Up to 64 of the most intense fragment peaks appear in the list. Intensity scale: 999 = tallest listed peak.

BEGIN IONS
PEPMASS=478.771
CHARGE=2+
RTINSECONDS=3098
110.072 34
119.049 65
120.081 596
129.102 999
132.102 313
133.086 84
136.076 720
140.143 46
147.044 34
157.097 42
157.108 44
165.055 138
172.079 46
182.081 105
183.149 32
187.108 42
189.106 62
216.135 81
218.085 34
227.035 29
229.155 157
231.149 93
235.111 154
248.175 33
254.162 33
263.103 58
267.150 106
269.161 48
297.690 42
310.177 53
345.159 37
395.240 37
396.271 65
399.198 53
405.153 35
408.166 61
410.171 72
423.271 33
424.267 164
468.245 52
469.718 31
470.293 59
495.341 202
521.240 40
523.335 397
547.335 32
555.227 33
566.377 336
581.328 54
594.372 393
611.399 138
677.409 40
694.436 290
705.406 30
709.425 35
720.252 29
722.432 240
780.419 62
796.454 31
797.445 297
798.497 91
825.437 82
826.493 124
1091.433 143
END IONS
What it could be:
- RPGLVAQCL, probability 99%
Formula: C41H73N13O11S
Calculated mass: 955.5273 Da
Share of listed intensity explained: 38%
Cleavages seen: 6 of 8
Protein match: E3 ubiquitin-protein ligase HECTD3 (HECTD3, Q5T447)
Protein positions: 452-460
Protein's organism: Homo sapiens
Observed mass: 955.527 Da
Labelled peaks:
132.10  y1
235.11  y2
254.16  b2
297.69  b6(2+)
345.16  y3-H2O
396.27  a4
424.27  b4
495.34  a5
523.34  b5
566.38  a6
594.37  b6
694.44  a7
705.41  b7-NH3
722.43  b7
797.45  a8
825.44  b8
Probable co-eluting peptide: KFFDVSKLGTKY, charge 3, m/z 478.27; its peaks: y1 182.08, y2 310.18, y4 468.25, y5 581.33, y6 709.43, y7 796.45

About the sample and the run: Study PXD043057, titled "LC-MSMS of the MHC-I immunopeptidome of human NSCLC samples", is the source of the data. The material is from Homo sapiens. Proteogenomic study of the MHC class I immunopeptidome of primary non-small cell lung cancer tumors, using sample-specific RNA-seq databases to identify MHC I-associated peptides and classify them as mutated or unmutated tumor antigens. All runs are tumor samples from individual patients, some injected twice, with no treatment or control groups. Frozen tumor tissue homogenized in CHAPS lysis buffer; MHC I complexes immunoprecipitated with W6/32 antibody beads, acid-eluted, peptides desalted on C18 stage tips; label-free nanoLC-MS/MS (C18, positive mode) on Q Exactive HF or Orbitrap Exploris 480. Sample details: material: lung tumor tissue; clinical group: non-small cell lung carcinoma; extract: MHC class I immunoprecipitation (W6/32), eluted peptides. The peptides went into the measurement without being digested by a protease.